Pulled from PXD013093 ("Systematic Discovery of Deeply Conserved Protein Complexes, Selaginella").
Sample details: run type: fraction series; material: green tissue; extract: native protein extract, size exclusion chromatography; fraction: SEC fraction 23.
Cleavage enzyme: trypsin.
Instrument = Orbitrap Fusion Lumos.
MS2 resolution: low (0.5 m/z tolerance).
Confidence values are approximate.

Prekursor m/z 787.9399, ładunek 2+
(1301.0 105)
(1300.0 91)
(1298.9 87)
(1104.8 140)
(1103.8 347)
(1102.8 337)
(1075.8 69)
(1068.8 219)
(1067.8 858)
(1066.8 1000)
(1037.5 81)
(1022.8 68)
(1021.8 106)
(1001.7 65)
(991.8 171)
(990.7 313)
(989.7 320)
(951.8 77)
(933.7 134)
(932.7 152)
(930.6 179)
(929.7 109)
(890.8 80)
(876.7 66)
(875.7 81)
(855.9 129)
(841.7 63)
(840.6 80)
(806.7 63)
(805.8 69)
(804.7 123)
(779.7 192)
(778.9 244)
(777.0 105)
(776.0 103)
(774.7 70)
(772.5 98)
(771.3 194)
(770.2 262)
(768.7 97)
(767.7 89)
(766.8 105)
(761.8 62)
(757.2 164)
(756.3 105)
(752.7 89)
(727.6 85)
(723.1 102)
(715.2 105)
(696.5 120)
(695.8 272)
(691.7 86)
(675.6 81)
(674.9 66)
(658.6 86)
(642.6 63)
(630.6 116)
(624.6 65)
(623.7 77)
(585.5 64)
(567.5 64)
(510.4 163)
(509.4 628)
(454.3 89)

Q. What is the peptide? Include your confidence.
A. IIIVDHIFDPHQK
Reliability: secure

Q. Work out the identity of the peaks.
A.
m/z 509.4: y4
m/z 510.4: y4 13C
m/z 674.9: y11^2+
m/z 691.7: b6
m/z 715.2: b12^2+
m/z 778.9: prec-H2O^2+
m/z 804.7: b7
m/z 805.8: b7 13C
m/z 951.8: b8
m/z 1021.8: y8
m/z 1022.8: y8 13C
m/z 1066.8: b9
m/z 1067.8: b9 13C
m/z 1301.0: b11